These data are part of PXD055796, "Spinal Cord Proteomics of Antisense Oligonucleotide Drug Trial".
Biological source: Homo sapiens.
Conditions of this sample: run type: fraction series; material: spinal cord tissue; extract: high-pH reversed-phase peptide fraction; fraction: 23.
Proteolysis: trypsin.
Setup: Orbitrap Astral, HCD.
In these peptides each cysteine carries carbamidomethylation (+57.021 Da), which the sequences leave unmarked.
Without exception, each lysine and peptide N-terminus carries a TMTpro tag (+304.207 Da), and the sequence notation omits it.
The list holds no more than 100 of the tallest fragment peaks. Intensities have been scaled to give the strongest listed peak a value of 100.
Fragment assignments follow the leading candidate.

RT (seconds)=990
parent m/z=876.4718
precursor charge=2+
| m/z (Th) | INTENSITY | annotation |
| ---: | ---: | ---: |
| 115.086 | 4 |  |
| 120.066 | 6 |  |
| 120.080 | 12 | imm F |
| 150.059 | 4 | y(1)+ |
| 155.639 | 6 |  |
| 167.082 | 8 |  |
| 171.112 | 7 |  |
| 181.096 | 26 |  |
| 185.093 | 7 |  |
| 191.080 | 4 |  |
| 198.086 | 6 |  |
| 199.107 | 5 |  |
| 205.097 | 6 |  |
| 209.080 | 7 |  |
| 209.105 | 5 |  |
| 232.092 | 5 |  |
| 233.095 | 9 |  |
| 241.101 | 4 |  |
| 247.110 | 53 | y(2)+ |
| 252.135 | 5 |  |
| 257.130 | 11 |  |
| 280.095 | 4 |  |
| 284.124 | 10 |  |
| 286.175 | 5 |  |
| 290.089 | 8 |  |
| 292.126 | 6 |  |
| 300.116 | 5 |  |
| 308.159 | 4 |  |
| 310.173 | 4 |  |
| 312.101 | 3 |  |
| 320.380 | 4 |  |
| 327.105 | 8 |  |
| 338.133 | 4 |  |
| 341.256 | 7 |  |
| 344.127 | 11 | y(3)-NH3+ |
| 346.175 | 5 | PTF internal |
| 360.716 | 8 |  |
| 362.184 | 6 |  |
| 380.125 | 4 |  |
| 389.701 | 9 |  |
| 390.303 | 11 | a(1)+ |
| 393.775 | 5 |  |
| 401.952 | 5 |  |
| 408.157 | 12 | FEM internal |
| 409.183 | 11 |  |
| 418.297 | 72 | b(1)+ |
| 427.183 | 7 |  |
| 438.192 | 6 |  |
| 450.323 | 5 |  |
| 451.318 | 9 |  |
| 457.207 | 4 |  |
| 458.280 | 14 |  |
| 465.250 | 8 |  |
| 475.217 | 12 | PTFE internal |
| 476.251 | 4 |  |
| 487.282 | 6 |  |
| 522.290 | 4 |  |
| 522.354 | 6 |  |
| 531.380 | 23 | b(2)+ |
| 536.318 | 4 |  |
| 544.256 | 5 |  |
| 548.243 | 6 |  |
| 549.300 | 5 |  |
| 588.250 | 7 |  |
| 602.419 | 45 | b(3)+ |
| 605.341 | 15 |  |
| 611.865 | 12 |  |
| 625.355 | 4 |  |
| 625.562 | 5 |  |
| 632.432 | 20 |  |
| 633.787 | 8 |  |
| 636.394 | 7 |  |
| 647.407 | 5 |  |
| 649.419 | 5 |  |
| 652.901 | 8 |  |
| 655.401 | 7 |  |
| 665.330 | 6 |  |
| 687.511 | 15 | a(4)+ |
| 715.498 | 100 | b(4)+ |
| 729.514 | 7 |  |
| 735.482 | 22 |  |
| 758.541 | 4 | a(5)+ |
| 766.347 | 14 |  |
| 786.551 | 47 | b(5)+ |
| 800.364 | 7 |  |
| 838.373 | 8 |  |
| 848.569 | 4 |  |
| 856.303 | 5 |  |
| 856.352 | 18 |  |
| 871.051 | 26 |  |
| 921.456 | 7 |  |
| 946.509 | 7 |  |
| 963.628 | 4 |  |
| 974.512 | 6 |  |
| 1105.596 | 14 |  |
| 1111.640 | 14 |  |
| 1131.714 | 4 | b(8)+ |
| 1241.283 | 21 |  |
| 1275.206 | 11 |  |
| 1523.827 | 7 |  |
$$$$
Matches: {"ILALAPTFEMNPM": "confident, 99%"}
Modifications: only the fixed ones
Formula: C74[13C]7H131N15[15N]2O21S2
Calculated mass: 1750.9322 Da
Intensity explained: 40%
Bond coverage: 8 of 12
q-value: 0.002
Protein: Contactin-1 (CNTN1, Q12860)
Precursor neutral mass: 1750.929 Da
Order not shown by the fragments: P6-F8, E9-N11